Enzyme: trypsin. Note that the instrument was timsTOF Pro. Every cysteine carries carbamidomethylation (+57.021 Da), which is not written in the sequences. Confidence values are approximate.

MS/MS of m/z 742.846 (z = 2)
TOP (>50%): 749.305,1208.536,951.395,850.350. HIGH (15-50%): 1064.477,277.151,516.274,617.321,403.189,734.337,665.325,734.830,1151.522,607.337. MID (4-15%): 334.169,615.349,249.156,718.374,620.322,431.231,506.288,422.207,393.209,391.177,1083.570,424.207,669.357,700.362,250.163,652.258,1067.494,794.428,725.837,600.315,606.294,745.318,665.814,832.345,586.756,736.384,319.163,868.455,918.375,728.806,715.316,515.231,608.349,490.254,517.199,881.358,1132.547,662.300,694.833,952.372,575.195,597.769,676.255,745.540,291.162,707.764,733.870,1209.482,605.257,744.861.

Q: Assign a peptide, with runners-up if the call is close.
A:
1. YLGSLTTPTCDEK: almost certain, 99%

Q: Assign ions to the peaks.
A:
249.156  a2
277.151  b2
334.169  b3
391.177  y3
403.189  b4-H2O
516.274  b5-H2O
617.321  b6-H2O
652.258  y5
718.374  b7-H2O
734.337  parent-NH3++
736.384  b7
749.305  y6
832.345  y7-H2O
850.350  y7
951.395  y8
1064.477  y9
1151.522  y10
1208.536  y11

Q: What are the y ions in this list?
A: y3, y5, y6, y7, y8, y9, y10 and y11.